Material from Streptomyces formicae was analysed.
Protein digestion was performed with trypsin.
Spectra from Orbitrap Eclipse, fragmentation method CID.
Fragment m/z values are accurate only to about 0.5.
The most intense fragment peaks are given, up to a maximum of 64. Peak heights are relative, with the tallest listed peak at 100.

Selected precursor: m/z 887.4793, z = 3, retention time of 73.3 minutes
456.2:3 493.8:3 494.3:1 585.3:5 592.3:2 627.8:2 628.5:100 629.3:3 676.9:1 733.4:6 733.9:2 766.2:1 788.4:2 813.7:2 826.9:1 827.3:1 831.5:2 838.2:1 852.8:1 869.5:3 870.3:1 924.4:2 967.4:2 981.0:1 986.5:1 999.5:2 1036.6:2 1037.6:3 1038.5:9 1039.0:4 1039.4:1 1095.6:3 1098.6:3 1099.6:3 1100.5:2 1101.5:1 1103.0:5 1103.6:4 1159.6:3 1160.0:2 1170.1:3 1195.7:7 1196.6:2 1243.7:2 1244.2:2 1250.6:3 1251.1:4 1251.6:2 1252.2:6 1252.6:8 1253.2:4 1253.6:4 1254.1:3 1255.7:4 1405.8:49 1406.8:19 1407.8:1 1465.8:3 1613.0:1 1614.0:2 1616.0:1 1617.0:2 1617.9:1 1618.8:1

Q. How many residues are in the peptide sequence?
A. 22 residues long.

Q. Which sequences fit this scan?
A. [TMTpro]-VERPAEGPDPLPVGEIDELPAR - 99%

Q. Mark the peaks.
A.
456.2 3 y4
493.8 3 b6 2+
494.3 1 unknown
585.3 5 y5
592.3 2 unknown
627.8 2 unknown
628.5 100 b9 2+
629.3 3 unknown
676.9 1 unknown
733.4 6 b11 2+
733.9 2 unknown
766.2 1 unknown
788.4 2 unknown
813.7 2 unknown
826.9 1 unknown
827.3 1 unknown
831.5 2 b13 2+
838.2 1 unknown
852.8 1 unknown
869.5 3 unknown
870.3 1 unknown
924.4 2 unknown
967.4 2 unknown
981.0 1 unknown
986.5 1 unknown
999.5 2 unknown
1036.6 2 unknown
1037.6 3 unknown
1038.5 9 b17 2+
1039.0 4 unknown
1039.4 1 unknown
1095.6 3 unknown
1098.6 3 y10
1099.6 3 y10 isotope
1100.5 2 unknown
1101.5 1 unknown
1103.0 5 b18 2+
1103.6 4 unknown
1159.6 3 b19 2+
1160.0 2 unknown
1170.1 3 unknown
1195.7 7 y11
1196.6 2 y11 isotope
1243.7 2 unknown
1244.2 2 unknown
1250.6 3 unknown
1251.1 4 unknown
1251.6 2 unknown
1252.2 6 unknown
1252.6 8 unknown
1253.2 4 unknown
1253.6 4 unknown
1254.1 3 unknown
1255.7 4 b9
1405.8 49 y13
1406.8 19 y13 isotope
1407.8 1 unknown
1465.8 3 b11
1613.0 1 unknown
1614.0 2 unknown
1616.0 1 unknown
1617.0 2 unknown
1617.9 1 unknown
1618.8 1 unknown

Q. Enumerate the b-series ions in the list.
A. b6, b9, b11, b13, b17, b18 and b19.

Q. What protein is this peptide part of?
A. Serine phosphatase RsbU, regulator of sigma subunit (KY5_3850c, A0A291QBC5), residues 40 to 61.

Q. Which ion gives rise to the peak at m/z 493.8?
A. m/z 493.8 is identified as b6 2+, representing the first 6 residues (VERPAE), charge 2+.

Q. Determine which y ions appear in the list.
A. y4, y5, y10, y11 and y13.